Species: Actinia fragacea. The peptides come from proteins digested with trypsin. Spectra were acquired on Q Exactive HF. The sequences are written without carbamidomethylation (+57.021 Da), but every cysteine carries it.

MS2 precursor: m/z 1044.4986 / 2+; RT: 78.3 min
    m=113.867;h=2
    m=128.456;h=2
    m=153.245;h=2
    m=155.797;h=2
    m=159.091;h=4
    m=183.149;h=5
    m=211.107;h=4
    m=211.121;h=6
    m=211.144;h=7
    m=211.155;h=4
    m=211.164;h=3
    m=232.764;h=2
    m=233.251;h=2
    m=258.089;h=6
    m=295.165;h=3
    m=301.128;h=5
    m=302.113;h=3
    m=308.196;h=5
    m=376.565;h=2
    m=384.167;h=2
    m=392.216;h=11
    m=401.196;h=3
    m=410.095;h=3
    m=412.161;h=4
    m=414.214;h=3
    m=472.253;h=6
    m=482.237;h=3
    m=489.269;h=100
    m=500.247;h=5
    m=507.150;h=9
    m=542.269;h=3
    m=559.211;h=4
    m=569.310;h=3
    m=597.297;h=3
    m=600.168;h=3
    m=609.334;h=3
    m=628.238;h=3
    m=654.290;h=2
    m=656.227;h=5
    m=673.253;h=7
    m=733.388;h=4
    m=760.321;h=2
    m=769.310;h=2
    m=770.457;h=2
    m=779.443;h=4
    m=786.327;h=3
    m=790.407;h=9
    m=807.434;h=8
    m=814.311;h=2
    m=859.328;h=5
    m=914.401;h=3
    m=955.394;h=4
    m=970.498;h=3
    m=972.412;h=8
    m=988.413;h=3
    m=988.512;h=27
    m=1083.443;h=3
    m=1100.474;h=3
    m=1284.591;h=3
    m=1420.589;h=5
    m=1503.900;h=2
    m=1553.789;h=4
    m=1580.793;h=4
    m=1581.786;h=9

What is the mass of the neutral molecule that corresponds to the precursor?
Mass (neutral) 2086.983 Da, computed as (m/z − 1.00728) × 2.

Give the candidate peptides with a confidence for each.
WDEQNWLQPTGPFPPLY
Confidence: confident
Competing matches: n/a

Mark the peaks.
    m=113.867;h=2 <unassigned>
    m=128.456;h=2 <unassigned>
    m=153.245;h=2 <unassigned>
    m=155.797;h=2 <unassigned>
    m=159.091;h=4 <immonium W>
    m=183.149;h=5 <internal PL-CO>
    m=211.107;h=4 <unassigned>
    m=211.121;h=6 <unassigned>
    m=211.144;h=7 <internal PL>
    m=211.155;h=4 <unassigned>
    m=211.164;h=3 <unassigned>
    m=232.764;h=2 <unassigned>
    m=233.251;h=2 <unassigned>
    m=258.089;h=6 <unassigned>
    m=295.165;h=3 <y2>
    m=301.128;h=5 <internal NW>
    m=302.113;h=3 <b2>
    m=308.196;h=5 <internal PPL>
    m=376.565;h=2 <unassigned>
    m=384.167;h=2 <unassigned>
    m=392.216;h=11 <y3>
    m=401.196;h=3 <unassigned>
    m=410.095;h=3 <unassigned>
    m=412.161;h=4 <unassigned>
    m=414.214;h=3 <internal NWL>
    m=472.253;h=6 <unassigned>
    m=482.237;h=3 <unassigned>
    m=489.269;h=100 <y4>
    m=500.247;h=5 <internal PTGPF>
    m=507.150;h=9 <unassigned>
    m=542.269;h=3 <internal QNWL>
    m=559.211;h=4 <b4>
    m=569.310;h=3 <unassigned>
    m=597.297;h=3 <internal PTGPFP>
    m=600.168;h=3 <unassigned>
    m=609.334;h=3 <unassigned>
    m=628.238;h=3 <unassigned>
    m=654.290;h=2 <unassigned>
    m=656.227;h=5 <b5-NH3>
    m=673.253;h=7 <b5>
    m=733.388;h=4 <y6>
    m=760.321;h=2 <unassigned>
    m=769.310;h=2 <unassigned>
    m=770.457;h=2 <unassigned>
    m=779.443;h=4 <unassigned>
    m=786.327;h=3 <unassigned>
    m=790.407;h=9 <y7>
    m=807.434;h=8 <unassigned>
    m=814.311;h=2 <unassigned>
    m=859.328;h=5 <b6>
    m=914.401;h=3 <unassigned>
    m=955.394;h=4 <b7-NH3>
    m=970.498;h=3 <y9-H2O>
    m=972.412;h=8 <b7>
    m=988.413;h=3 <unassigned>
    m=988.512;h=27 <y9>
    m=1083.443;h=3 <b8-NH3>
    m=1100.474;h=3 <b8>
    m=1284.591;h=3 <unassigned>
    m=1420.589;h=5 <unassigned>
    m=1503.900;h=2 <unassigned>
    m=1553.789;h=4 <unassigned>
    m=1580.793;h=4 <unassigned>
    m=1581.786;h=9 <unassigned>

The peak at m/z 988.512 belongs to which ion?
It is y9 at m/z 988.512: the last 9 residues (PTGPFPPLY), charge 1+.